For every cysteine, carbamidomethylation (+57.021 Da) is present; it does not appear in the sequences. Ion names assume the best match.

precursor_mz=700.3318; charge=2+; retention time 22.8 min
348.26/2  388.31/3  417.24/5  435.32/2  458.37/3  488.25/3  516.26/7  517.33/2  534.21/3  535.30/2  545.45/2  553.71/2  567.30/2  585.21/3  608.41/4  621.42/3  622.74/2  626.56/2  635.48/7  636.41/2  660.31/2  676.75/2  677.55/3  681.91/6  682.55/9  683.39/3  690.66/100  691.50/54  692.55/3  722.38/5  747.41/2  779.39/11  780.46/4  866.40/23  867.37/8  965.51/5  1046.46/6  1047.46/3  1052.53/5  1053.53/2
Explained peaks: 417.24 b4-18, 516.26 b5-18, 517.33 b5-18 13C, 534.21 b5, 608.41 y13(2+), 621.42 b6, 635.48 y7, 636.41 y7 13C, 660.31 b7-18, 722.38 y8, 747.41 b8-18, 779.39 y9, 780.46 y9 13C, 866.40 y10, 867.37 y10 13C, 965.51 y11, 1052.53 y12
Best candidate: SPYSVSGSGSTAGSR, confident, 99%
Mods: none
Molecular formula: C56H90N18O24
Monoisotopic mass: 1398.6375 Da
Share of listed intensity explained: 31%
Bonds covered: 7 of 14
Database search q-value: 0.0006
Protein: Plectin (PLEC, Q15149)
Location: 4613-4627
Observed mass: 1398.649 Da
Specificity: one end was not made by the enzyme
Order not shown by the fragments: S1-P2, G9-R15

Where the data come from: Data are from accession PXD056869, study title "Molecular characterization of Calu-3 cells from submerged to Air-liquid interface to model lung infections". Organism(s): Homo sapiens. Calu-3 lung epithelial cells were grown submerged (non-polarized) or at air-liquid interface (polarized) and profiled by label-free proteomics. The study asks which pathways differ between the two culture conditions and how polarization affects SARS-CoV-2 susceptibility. Sample conditions: strain: Calu-3; material: lung epithelial cells. Digest: trypsin. Spectra were recorded on LTQ Orbitrap Velos using CID fragmentation. MS2 resolution: low (0.5 m/z tolerance).